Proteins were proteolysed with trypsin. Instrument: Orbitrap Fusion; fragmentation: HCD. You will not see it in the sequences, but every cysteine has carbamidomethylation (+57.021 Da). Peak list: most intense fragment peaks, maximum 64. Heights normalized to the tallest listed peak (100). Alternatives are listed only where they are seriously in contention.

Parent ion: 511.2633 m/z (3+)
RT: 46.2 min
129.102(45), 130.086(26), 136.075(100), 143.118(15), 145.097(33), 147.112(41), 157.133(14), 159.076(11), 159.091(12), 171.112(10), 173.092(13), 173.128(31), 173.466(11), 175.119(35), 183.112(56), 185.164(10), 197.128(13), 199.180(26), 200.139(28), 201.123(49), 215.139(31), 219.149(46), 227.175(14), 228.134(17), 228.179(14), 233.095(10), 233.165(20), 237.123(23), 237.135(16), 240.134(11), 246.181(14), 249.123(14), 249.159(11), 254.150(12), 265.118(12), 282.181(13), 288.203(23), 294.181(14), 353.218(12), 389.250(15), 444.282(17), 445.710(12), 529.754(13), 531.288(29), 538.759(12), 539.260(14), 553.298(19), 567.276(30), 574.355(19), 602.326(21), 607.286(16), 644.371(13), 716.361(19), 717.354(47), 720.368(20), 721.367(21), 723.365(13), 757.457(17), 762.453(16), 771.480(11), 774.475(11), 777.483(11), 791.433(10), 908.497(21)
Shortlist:
#1 APGVVEYVDANEIR (confidence 99%)
PTMs: none | Mass error: +0.2 ppm | Explained intensity: 23% | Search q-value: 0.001 | Measured neutral mass: 1530.768 Da | Residues the ladder does not order: A1-E6, N11-E12
What each peak is: 136.075 = Y immonium, 717.354 = y6, 175.119 = y1, 531.288 = y4, 288.203 = y2, 602.326 = y5, 716.361 = b7, 553.298 = b6, 254.150 = internal PGV, 353.218 = internal PGVV